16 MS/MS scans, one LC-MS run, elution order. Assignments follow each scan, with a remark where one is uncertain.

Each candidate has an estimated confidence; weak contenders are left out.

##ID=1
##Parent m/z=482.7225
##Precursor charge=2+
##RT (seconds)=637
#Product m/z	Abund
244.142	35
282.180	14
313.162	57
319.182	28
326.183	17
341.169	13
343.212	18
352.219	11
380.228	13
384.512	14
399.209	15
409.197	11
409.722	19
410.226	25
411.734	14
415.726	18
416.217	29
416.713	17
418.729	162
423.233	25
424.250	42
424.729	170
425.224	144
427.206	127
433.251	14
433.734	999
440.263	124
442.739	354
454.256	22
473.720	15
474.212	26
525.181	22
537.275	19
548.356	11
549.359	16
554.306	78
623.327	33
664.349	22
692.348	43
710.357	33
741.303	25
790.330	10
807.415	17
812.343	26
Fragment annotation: y3 +PAR (343.212), y4 +P (440.263), y5 +N (554.306), b2 +RS (244.142), b4 +S[+79.9663]N (525.181), b7 +PPA (790.330), y3-NH3 (326.183), y4-NH3 (423.233), y5-NH3 (537.275), y6-H3PO4 (623.327), y7-H3PO4 (710.357), b3-H3PO4 (313.162), b4-H3PO4 (427.206), b7-H3PO4 (692.348), precursor-H3PO4^2 (433.734), precursor-H2O^2 (473.720), precursor-NH3^2 (474.212)
Potential peptides:
* RSS[+79.9663]NPPAR	0.95
Molecular formula: C35H62N15O15P; Neutral mass: 963.430 Da

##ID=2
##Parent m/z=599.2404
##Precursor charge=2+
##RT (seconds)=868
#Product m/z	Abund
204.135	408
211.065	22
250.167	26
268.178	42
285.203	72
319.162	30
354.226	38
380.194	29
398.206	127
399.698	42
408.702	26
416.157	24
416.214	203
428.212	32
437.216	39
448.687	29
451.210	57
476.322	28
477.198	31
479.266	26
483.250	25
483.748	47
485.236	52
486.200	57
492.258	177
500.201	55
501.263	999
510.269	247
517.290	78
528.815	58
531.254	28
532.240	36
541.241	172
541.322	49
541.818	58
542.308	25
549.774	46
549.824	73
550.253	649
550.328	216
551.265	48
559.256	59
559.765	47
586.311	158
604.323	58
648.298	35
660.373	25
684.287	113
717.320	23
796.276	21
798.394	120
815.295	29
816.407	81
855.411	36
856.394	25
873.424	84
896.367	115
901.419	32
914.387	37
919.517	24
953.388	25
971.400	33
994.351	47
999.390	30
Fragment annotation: y2 +GK (204.135), y3 +D (319.162), y4 +P (416.214), b2 +KR (285.203), b7 (994.351), y4-H2O (398.206), y5-H3PO4 (485.236), y6-H3PO4 (648.298), y7-H3PO4 (815.295), y8-H3PO4 (971.400), y8-H3PO4^2 (486.200), b2-NH3 (268.178), b3-H3PO4 (354.226), b4-H3PO4 (517.290), b5-H3PO4 (684.287), b7-H3PO4 (896.367), b7-H3PO4^2 (448.687), b8-H3PO4 (953.388), b8-H3PO4^2 (477.198), precursor-H3PO4^2 (550.253)
Potential peptides:
* KRS[+79.9663]YS[+79.9663]PDGK	0.99
Molecular formula: C44H74N14O21P2; Neutral mass: 1196.466 Da

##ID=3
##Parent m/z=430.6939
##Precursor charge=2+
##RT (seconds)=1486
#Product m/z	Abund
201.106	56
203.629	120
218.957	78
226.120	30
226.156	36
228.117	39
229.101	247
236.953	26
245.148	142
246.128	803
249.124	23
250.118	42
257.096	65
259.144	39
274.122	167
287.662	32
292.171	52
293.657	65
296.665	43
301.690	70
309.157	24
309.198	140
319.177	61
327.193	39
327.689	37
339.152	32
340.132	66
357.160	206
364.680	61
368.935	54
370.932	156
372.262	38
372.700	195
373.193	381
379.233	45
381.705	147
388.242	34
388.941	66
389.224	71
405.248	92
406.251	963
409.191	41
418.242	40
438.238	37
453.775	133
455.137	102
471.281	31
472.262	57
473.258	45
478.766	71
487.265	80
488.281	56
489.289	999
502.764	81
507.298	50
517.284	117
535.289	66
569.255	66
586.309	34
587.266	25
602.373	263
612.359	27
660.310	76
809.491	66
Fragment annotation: y3 +MKK (406.251), y4 +T[+79.9663] (587.266), b3 +MAA (274.122), b4 +T[+79.9663] (455.137), y3-NH3 (389.224), y4-H3PO4 (489.289), y4-H2O (569.255), y4-H3PO4^2 (245.148), b4-H3PO4 (357.160), a3 (246.128), precursor-H3PO4^2 (381.705)
Potential peptides:
* MAAT[+79.9663]MKK	0.50
Neutral mass: 859.373 Da

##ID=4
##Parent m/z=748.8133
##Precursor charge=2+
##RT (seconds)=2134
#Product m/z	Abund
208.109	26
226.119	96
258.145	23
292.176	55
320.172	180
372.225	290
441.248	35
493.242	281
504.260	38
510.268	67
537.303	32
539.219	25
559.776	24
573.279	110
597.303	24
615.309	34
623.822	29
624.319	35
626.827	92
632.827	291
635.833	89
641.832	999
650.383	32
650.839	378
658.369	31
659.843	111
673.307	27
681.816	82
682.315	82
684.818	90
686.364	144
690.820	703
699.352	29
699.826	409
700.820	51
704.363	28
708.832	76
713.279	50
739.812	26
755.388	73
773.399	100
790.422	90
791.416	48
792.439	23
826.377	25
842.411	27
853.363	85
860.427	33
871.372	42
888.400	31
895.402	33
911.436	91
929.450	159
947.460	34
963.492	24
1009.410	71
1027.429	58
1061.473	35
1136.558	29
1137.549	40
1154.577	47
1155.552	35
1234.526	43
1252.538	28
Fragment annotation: y3 +PQK (372.225), y4 +S[+79.9663] (539.219), y6 +SS (713.279), y7 +I (826.377), b2 +RY (320.172), b4 +PS (504.260), b7 +S[+79.9663]IS (871.372), y2-NH3 (258.145), y4-H3PO4 (441.248), y6-H3PO4 (615.309), y8-H3PO4 (895.402), b5-H3PO4 (573.279), b6-H3PO4 (686.364), b7-H3PO4 (773.399), b7-H2O (853.363), b8-H3PO4 (860.427), b9-H3PO4 (1027.429), b11-H3PO4 (1252.538), a2 (292.176), precursor-H3PO4^2 (699.826), precursor-H2O^2 (739.812)
Potential peptides:
* RYPSS[+79.9663]ISSS[+79.9663]PQK	0.95
Molecular formula: C57H95N17O26P2; Neutral mass: 1495.612 Da

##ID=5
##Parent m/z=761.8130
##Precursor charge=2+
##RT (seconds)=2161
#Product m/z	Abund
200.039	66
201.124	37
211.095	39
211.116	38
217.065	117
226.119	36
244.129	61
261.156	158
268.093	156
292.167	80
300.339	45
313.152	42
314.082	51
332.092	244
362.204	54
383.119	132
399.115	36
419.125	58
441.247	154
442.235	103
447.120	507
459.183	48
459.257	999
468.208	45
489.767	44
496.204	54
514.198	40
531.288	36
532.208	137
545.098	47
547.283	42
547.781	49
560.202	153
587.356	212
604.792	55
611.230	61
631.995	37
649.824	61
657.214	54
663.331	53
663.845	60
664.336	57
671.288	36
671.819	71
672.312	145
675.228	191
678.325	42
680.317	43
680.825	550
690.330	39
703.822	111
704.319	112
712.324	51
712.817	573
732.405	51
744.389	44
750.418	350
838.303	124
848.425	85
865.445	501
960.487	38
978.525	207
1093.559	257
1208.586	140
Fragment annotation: y2 +NK (261.156), y3 +T (362.204), y4 +P (459.257), y5 +K (587.356), y6 +Y (750.418), y7 +D (865.445), y8 +I (978.525), y8^2 (489.767), y9 +D (1093.559), y9^2 (547.283), y10 +D (1208.586), y10^2 (604.792), b4 (545.098), y2-NH3 (244.129), y4-H2O (441.247), y4-NH3 (442.235), y6-H2O (732.405), y7-NH3 (848.425), b2-H3PO4 (217.065), b3-H3PO4 (332.092), b4-H3PO4 (447.120), b5-H3PO4 (560.202), b6-H3PO4 (675.228), b7-H3PO4 (838.303), precursor-H3PO4^2 (712.817), internal-YK (292.167), internal-PTN (313.152), y9^2 13C (547.781)
Potential peptides:
* S[+79.9663]M[+15.9949]DDIDYKPTNK	0.99
Molecular formula: C60H96N15O27PS; Neutral mass: 1521.611 Da

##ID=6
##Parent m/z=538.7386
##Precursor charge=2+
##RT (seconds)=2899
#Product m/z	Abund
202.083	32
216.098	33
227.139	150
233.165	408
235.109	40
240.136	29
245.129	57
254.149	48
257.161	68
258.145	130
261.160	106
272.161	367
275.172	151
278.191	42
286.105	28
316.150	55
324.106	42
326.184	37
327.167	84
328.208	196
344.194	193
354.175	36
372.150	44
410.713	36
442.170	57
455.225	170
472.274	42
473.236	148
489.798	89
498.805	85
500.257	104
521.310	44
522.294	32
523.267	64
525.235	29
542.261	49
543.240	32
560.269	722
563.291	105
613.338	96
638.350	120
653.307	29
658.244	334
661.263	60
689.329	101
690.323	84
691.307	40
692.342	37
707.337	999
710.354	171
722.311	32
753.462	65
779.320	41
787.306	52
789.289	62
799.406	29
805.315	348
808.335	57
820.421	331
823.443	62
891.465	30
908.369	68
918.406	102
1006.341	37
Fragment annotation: y2 +QK (275.172), y3 +S[+79.9663] (442.170), y5 +SE (658.244), y6 +F (805.315), y7 +L (918.406), b3 +SAL (272.161), y2-H2O (257.161), y2-NH3 (258.145), y3-H3PO4 (344.194), y4-H3PO4 (473.236), y5-H3PO4 (560.269), y6-H3PO4 (707.337), y6-H2O (787.306), y6-H3PO4^2 (354.175), y7-H3PO4 (820.421), y7-H3PO4^2 (410.713), y8-H3PO4 (891.465), b3-H2O (254.149), internal-LF-CO (233.165), internal-FS (235.109), internal-LF (261.160)
Potential peptides:
* SALFSES[+79.9663]QK	0.99
Molecular formula: C43H70N11O19P; Neutral mass: 1075.463 Da

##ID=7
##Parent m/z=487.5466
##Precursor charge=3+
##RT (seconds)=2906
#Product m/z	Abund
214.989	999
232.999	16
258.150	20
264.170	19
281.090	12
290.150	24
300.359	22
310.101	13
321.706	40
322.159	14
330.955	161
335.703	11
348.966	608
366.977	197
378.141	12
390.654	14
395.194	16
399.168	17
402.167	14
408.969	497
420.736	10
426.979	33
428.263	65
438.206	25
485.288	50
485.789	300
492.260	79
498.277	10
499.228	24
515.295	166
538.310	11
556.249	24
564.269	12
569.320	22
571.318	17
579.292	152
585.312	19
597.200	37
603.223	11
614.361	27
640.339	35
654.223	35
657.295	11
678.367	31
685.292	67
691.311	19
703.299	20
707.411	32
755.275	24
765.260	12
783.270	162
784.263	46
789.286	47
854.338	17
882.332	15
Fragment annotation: y2 +M[+15.9949]R (322.159), y4 +GL (492.260), y5 +S (579.292), y5^2 (290.150), y6 +V (678.367), b5 (597.200), b6 +G (654.223), b7 +E (783.270), b8 +V (882.332), y4-CH4SO (428.263), y5-CH4SO (515.295), y5-CH4SO^2 (258.150), y6-CH4SO (614.361), y7-H2O^2 (395.194), b5-H3PO4 (499.228), b6-H3PO4 (556.249), b7-H3PO4 (685.292), b7-H2O (765.260), a7 (755.275), a8 (854.338)
Potential peptides:
* SRS[+79.9663]GEGEVSGLM[+15.9949]R	0.55
* S[+79.9663]RSGEGEVSGLM[+15.9949]R	0.40
These differ only in where the modification sits.
Neutral mass: 1459.618 Da

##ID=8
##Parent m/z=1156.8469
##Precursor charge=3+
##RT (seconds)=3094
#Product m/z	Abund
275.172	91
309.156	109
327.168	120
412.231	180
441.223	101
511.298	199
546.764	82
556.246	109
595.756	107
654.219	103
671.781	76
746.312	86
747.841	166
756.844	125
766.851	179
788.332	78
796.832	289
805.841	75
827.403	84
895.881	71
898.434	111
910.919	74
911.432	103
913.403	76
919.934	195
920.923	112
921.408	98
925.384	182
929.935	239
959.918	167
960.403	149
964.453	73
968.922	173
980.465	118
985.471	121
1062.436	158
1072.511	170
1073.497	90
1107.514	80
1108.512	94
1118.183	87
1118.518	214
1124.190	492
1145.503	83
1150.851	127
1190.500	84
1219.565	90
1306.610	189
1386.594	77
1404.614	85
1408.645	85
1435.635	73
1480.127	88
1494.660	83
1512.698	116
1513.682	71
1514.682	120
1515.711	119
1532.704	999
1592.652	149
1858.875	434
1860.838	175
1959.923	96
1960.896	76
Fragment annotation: y2 +QK (275.172), y3 +H (412.231), y4 +V (511.298), y8 (898.434), y9 +S (985.471), y10 +S (1072.511), y11 +F (1219.565), y12 +S (1306.610), y13 +E (1435.635), y14 +P (1532.704), y14^2 (766.851), y17 +PTQ (1858.875), y17^2 (929.935), y18 +T (1959.923), y18^2 (980.465), b5 (654.219), b8 +SAL (925.384), b9 +H (1062.436), b10 +Q (1190.500), b10^2 (595.756), b14^2 (805.841), b17^2 +PTQ (968.922), y14-H2O (1514.682), y17-H2O^2 (920.923), y17-NH3^2 (921.408), b4-H3PO4 (441.223), b5-H3PO4 (556.246), b8-H3PO4 (827.403), b9-H3PO4 (964.453), b10-H3PO4^2 (546.764), b13-H2O^2 (746.312), b14-H3PO4 (1512.698), b14-H2O (1592.652), b14-H3PO4^2 (756.844), b14-H2O^2 (796.832), b16-H2O^2 (895.881), b17-H3PO4^2 (919.934), b17-H2O^2 (959.918), b17-NH3^2 (960.403), precursor-H3PO4^3 (1124.190), precursor-H2O^3 (1150.851), internal-PTQ-H2O (309.156), internal-PTQ (327.168)
Potential peptides:
* RTNS[+79.9663]DSALHQSTMTPTQPESFSSGSQDVHQK	0.65
* RT[+79.9663]NSDSALHQSTMTPTQPESFSSGSQDVHQK	0.30
These differ only in where the modification sits.
Neutral mass: 3467.519 Da

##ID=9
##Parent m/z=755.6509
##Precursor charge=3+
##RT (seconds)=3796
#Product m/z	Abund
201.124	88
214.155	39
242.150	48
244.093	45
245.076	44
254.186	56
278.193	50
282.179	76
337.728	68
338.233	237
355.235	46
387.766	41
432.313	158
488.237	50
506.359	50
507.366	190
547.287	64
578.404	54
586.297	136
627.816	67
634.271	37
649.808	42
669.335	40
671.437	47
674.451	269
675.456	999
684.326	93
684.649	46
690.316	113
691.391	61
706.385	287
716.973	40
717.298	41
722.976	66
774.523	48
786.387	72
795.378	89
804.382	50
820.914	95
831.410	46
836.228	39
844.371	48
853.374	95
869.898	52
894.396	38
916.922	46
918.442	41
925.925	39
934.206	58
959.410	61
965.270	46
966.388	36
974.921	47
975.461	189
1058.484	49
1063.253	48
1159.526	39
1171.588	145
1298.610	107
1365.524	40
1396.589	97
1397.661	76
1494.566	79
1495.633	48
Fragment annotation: y5 (547.287), y7 +FH (831.410), y8 +S (918.442), y9 +G (975.461), y9^2 (488.237), y11 +PV (1171.588), y11^2 (586.297), b2 +SL (201.124), y12-H3PO4^2 (627.816)
Potential peptides:
* SLGGES[+79.9663]SGGTT[+79.9663]PVGSFHTEAAR	0.45
* SLGGESS[+79.9663]GGTT[+79.9663]PVGSFHTEAAR	0.30
* S[+79.9663]LGGESSGGTT[+79.9663]PVGSFHTEAAR	0.05
These differ only in where the modification sits.
Neutral mass: 2263.931 Da

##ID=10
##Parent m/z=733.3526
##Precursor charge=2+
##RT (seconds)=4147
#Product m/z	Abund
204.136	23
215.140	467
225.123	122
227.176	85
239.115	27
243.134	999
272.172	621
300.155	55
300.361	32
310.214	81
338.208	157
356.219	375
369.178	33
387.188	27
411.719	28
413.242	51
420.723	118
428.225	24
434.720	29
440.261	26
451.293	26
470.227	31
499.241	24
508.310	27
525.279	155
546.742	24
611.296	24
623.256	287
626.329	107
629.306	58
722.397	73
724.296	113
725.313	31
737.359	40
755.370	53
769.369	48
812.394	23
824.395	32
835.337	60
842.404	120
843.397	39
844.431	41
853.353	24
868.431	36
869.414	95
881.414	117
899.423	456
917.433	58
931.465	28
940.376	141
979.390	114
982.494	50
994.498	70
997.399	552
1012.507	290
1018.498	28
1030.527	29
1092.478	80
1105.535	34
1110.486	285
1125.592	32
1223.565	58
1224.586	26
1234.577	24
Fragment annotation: y2 +PR (272.172), y5 +PSS[+79.9663] (623.256), y7 +ET (853.353), y8 +S (940.376), y9 +G (997.399), y10 +L (1110.486), y11 +I (1223.565), b2 +EL (243.134), b3 +I (356.219), y4-H3PO4 (428.225), y5-H3PO4 (525.279), y6-H3PO4 (626.329), y7-H3PO4 (755.370), y7-H2O (835.337), y8-H3PO4 (842.404), y9-H3PO4 (899.423), y9-H2O (979.390), y10-H3PO4 (1012.507), y10-H2O (1092.478), y10-H2O^2 (546.742), y11-H3PO4 (1125.592), b2-H2O (225.123), b3-H2O (338.208), b4-H2O (451.293), b5-H2O (508.310), a2 (215.140), internal-LI (227.176), internal-LGSE (387.188)
Potential peptides:
* ELILGSETPSS[+79.9663]PR	0.90
* ELILGSETPS[+79.9663]SPR	0.10
These differ only in where the modification sits.
Molecular formula: C59H101N16O25P; Neutral mass: 1464.691 Da

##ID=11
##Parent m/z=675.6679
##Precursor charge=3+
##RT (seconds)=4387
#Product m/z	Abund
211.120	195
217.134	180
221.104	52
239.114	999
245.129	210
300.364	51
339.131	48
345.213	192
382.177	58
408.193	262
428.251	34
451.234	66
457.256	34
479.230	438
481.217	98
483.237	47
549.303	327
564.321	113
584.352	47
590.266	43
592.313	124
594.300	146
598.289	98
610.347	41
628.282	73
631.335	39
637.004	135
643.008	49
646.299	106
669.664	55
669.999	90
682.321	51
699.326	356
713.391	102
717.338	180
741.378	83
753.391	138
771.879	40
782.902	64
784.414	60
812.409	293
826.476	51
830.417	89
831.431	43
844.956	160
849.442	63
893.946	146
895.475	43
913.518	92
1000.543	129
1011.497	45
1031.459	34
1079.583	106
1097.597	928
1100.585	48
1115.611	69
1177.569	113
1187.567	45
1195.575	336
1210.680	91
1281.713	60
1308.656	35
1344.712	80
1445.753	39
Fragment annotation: y3 +PTK (345.213), y5 +RT[+79.9663] (682.321), y8 +SLE (1011.497), y10 +PS (1195.575), y10^2 (598.289), y11 +L (1308.656), y13^2 +YA (771.879), y15^2 +PF (893.946), b2 +HT (239.114), b4 +PF (483.237), b5 +Y (646.299), b6 +A (717.338), b7 +L (830.417), y4-H3PO4 (428.251), y5-H3PO4 (584.352), y6-H3PO4 (713.391), y7-H3PO4 (826.476), y8-H3PO4 (913.518), y8-H3PO4^2 (457.256), y9-H3PO4 (1000.543), y10-H3PO4 (1097.597), y10-H2O (1177.569), y10-H3PO4^2 (549.303), y11-H3PO4 (1210.680), y12-H3PO4 (1281.713), y15-H3PO4^2 (844.956), y16-H3PO4^2 (895.475), b2-H2O (221.104), b5-H2O (628.282), b6-H2O (699.326), b7-H2O (812.409), b13-H2O^2 (741.378), a2 (211.120), precursor-H3PO4^3 (643.008), precursor-H2O^3 (669.664), precursor-NH3^3 (669.999), internal-PF-CO (217.134), internal-PF (245.129), internal-FYA (382.177), internal-PFY (408.193), internal-PFYA (479.230), internal-PFYAL (592.313)
Potential peptides:
* HTPFYALPSSLERT[+79.9663]PTK	0.90
* HTPFYALPSSLERTPT[+79.9663]K	0.05
These differ only in where the modification sits.
Molecular formula: C89H138N23O29P; Neutral mass: 2023.982 Da

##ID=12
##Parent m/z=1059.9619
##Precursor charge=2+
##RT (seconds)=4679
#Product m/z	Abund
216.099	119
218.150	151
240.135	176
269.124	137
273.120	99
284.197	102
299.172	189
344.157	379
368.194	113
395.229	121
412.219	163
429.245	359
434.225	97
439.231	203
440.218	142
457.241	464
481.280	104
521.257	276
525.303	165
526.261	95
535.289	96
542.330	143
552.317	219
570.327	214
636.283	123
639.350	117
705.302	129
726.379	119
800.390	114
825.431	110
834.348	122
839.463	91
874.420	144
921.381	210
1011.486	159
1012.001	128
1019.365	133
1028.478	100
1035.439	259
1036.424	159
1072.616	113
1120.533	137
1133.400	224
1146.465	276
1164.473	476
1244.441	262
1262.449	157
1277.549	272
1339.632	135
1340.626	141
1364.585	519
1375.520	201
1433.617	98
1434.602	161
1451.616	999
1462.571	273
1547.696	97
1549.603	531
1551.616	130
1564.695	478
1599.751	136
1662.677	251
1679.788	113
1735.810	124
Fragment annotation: y2 +AK (218.150), y4 +SE (434.225), y5 +S (521.257), y6 +D (636.283), y9 +SES[+79.9663] (1019.365), y10 +N (1133.400), y11 +E (1262.449), y12 +I (1375.520), y13 +S (1462.571), y14 +S (1549.603), y15 +L (1662.677), b4 (344.157), b5 +L (457.241), b6 +L (570.327), y7-H3PO4 (705.302), y8-H3PO4 (834.348), y9-H3PO4 (921.381), y11-H3PO4 (1164.473), y11-H2O (1244.441), y12-H3PO4 (1277.549), y13-H3PO4 (1364.585), y14-H3PO4 (1451.616), y15-H3PO4 (1564.695), b3-H2O (269.124), b5-H2O (439.231), b5-NH3 (440.218), b6-H2O (552.317), b7-H2O (639.350), b8-H2O (726.379), b9-H2O (839.463), a5 (429.245), a6 (542.330), internal-SQ (216.099), internal-SQG (273.120), internal-GLL (284.197), internal-QGL (299.172)
Potential peptides:
* ASQGLLSSIENSES[+79.9663]DSSEAK	0.98
Molecular formula: C81H136N23O41P; Neutral mass: 2117.909 Da

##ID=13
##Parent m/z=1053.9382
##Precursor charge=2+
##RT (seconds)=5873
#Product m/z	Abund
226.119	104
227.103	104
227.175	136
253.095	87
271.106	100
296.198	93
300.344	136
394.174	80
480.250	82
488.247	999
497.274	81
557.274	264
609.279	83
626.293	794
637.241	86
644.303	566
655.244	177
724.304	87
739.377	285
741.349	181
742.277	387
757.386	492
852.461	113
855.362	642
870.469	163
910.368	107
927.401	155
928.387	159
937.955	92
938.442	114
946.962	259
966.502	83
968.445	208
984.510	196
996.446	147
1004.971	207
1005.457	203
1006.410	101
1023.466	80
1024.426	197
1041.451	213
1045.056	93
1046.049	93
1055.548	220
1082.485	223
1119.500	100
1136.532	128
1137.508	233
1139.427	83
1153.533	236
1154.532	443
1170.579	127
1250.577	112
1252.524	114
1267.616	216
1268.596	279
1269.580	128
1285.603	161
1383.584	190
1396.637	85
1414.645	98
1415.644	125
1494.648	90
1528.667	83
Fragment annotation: y4 (488.247), y5 +S[+79.9663] (655.244), y6 +S (742.277), y7 +L (855.362), y8 +I (968.445), y9 +N (1082.485), y10 +A (1153.533), y12 +DD (1383.584), b2 +LL (227.175), b3 +S[+79.9663] (394.174), b10 (1139.427), y5-H3PO4 (557.274), y6-H3PO4 (644.303), y7-H3PO4 (757.386), y8-H3PO4 (870.469), y9-H3PO4 (984.510), y10-H3PO4 (1055.548), y11-H3PO4 (1170.579), y12-H3PO4 (1285.603), y13-H3PO4 (1414.645), b3-H3PO4 (296.198), b5-H3PO4 (497.274), b7-H3PO4 (741.349), b9-H3PO4 (927.401), b10-H3PO4 (1041.451), b11-H3PO4 (1154.532), b12-H3PO4 (1267.616), y13-H3PO4 13C (1415.644)
Potential peptides:
* LLS[+79.9663]SNEDDANILSS[+79.9663]PTDR	0.90
* LLSS[+79.9663]NEDDANILSS[+79.9663]PTDR	0.10
These differ only in where the modification sits.
Molecular formula: C79H133N23O40P2; Neutral mass: 2105.862 Da

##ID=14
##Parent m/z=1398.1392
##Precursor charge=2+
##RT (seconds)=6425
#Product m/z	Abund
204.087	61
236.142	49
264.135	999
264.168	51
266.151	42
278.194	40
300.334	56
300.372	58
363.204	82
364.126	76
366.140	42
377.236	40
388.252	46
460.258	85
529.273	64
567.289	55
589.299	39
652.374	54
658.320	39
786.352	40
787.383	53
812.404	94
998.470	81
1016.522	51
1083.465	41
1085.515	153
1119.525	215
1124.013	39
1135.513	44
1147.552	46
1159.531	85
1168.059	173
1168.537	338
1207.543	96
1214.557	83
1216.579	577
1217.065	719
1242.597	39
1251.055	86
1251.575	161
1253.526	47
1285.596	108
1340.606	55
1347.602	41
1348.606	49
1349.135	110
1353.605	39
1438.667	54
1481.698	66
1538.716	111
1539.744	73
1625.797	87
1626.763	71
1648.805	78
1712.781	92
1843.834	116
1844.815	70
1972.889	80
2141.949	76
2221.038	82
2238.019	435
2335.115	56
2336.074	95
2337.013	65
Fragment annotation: y3 +QIK (388.252), y5 +YT (652.374), y6 +C[+57.0215] (812.404), y7 +W (998.470), y8 +S (1085.515), y9 +E (1214.557), y10 +A (1285.596), y12 +PV (1481.698), y13 +G (1538.716), y14 +S (1625.797), y15 +S (1712.781), y16 +M (1843.834), y17 +E (1972.889), y20 +PPA (2238.019), y20^2 (1119.525), y21 +P (2335.115), y21^2 (1168.059), y22^2 +P (1216.579), y24^2 +PS[+79.9663] (1348.606), b3 +VPS[+79.9663] (364.126), b10 (1083.465), y20-NH3 (2221.038), y22-H2O^2 (1207.543), y23-H3PO4^2 (1251.055), b3-H3PO4 (266.151), b4-H3PO4 (363.204), b5-H3PO4 (460.258), b12-H3PO4 (1159.531), precursor-H3PO4^2 (1349.135), internal-PPPPAE (589.299)
Potential peptides:
* VPS[+79.9663]PPPPAEMSSGPVAESWC[+57.0215]YTQIK	0.90
Molecular formula: C121H184N29O41PS2; Neutral mass: 2794.264 Da

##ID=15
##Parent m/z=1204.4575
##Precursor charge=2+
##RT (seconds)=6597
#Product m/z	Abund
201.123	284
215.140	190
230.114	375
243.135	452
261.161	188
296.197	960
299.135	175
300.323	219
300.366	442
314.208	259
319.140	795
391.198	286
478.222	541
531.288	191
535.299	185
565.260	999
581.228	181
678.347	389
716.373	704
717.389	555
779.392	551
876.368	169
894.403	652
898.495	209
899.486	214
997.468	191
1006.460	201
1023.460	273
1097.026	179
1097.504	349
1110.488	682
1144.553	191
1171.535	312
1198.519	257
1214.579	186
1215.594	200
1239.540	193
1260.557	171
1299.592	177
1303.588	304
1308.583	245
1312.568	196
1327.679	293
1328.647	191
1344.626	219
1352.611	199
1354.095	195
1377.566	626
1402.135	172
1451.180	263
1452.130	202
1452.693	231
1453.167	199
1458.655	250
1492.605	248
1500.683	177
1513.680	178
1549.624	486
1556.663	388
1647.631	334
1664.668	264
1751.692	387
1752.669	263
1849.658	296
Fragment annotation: y3 +SER (391.198), y4 +S (478.222), y5 +S (565.260), y6 +L (678.347), y7 +T (779.392), y8 +D (894.403), y9 +E (1023.460), y10 +S (1110.488), y11 +E (1239.540), b2 +LS (201.123), b3 +L (314.208), y15-H3PO4 (1647.631), y17-H3PO4 (1849.658), b3-H2O (296.197)
Potential peptides:
* LSLFSDGDS[+79.9663]S[+79.9663]ESEDTLSSSER	0.60
* LSLFS[+79.9663]DGDS[+79.9663]SESEDTLSSSER	0.20
* LSLFS[+79.9663]DGDSS[+79.9663]ESEDTLSSSER	0.15
These differ only in where the modification sits.
Neutral mass: 2406.900 Da

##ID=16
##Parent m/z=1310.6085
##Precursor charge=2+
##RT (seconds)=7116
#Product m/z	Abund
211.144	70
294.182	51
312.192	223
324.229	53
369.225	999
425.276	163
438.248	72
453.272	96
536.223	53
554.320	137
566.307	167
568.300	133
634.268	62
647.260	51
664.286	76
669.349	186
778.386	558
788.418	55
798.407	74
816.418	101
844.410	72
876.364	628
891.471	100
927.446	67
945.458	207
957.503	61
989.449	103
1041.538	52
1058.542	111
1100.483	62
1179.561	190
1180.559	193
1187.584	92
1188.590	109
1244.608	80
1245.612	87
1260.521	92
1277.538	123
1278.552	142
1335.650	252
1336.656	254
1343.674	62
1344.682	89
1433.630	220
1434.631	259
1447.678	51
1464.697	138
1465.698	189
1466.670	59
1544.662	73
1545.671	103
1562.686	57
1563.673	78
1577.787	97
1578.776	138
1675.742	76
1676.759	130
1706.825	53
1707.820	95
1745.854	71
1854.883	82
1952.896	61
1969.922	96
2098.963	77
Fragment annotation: y3 +PPR (369.225), y4 +S[+79.9663] (536.223), y5 +Q (664.286), y7 +PD (876.364), y8 +L (989.449), y10 +C[+57.0215]Q (1277.538), y12 +GV (1433.630), y13 +E (1562.686), y14 +L (1675.742), b3 +TPI (312.192), b4 +L (425.276), b5 +E (554.320), b6 +D (669.349), b7 +F (816.418), b8 +E (945.458), b9 +L (1058.542), b10 +E (1187.584), b11 +G (1244.608), b12 +V (1343.674), y4-H3PO4 (438.248), y5-H3PO4 (566.307), y5-NH3 (647.260), y7-H3PO4 (778.386), y8-H3PO4 (891.471), y9-NH3 (1100.483), y10-H3PO4 (1179.561), y10-NH3 (1260.521), y12-H3PO4 (1335.650), y13-H3PO4 (1464.697), y13-H2O (1544.662), y14-H3PO4 (1577.787), y15-H3PO4 (1706.825), b3-H2O (294.182), b7-H2O (798.407), b8-H2O (927.446), a7 (788.418), internal-PI (211.144), internal-PIL (324.229), internal-PILE (453.272), internal-PILED (568.300), y10-H3PO4 13C (1180.559), b10 13C (1188.590), b11 13C (1245.612), y10 13C (1278.552), y12-H3PO4 13C (1336.656), b12 13C (1344.682), y12 13C (1434.631), y13-H3PO4 13C (1465.698), y13-H2O 13C (1545.671), y14-H3PO4 13C (1578.776), y14 13C (1676.759), y15-H3PO4 13C (1707.820)
Potential peptides:
* TPILEDFELEGVC[+57.0215]QLPDQS[+79.9663]PPR	0.99
Molecular formula: C111H175N28O41PS; Neutral mass: 2619.202 Da

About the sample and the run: Taxonomy: Homo sapiens. Protein digestion was performed with trypsin. Fragmentation by HCD; spectra measured on Q Exactive HF-X.